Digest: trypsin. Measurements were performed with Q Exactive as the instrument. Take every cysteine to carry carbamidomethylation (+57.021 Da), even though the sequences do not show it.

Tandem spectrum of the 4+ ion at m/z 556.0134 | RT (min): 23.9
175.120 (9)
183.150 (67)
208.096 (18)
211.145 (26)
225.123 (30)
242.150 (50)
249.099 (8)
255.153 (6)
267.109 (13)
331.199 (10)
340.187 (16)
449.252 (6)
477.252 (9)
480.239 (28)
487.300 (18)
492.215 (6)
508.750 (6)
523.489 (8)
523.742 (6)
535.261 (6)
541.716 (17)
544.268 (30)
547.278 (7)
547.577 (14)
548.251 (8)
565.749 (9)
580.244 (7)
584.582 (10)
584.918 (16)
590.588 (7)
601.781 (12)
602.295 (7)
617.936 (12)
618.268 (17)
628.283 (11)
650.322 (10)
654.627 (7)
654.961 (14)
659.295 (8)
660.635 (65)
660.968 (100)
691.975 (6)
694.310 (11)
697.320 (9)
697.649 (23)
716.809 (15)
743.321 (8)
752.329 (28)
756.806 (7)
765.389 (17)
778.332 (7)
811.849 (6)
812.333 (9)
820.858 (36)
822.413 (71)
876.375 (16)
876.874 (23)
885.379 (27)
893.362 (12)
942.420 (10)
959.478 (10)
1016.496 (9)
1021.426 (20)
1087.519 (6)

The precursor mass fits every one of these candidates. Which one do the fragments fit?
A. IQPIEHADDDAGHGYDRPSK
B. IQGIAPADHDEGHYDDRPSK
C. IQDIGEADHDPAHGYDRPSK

Select A (IQPIEHADDDAGHGYDRPSK).

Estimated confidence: confident, 99%
Peak assignments: internal PI-CO (183.15); internal PI (211.15); b2-NH3 (225.12); b2 (242.15); internal EH-H2O (249.10); internal EH (267.11); y3 (331.20); internal PIE (340.19); y8^2 (480.24); y4 (487.30); y9^2 (508.75); y10-H2O^2 (535.26); y10^2 (544.27); y15^3 (547.58); y16^3 (590.59); y11^2 (601.78); y17^3 (628.28); y12^2 (659.30); y18^3 (660.64); y18^3 isotope (660.97); y13^2 (716.81); y14-H2O^2 (743.32); y14^2 (752.33); y6 (765.39); y15-H2O^2 (811.85); y15^2 (820.86); y7 (822.41); y16-H2O^2 (876.38); y16-NH3^2 (876.87); y16^2 (885.38); y8 (959.48); y9 (1016.50)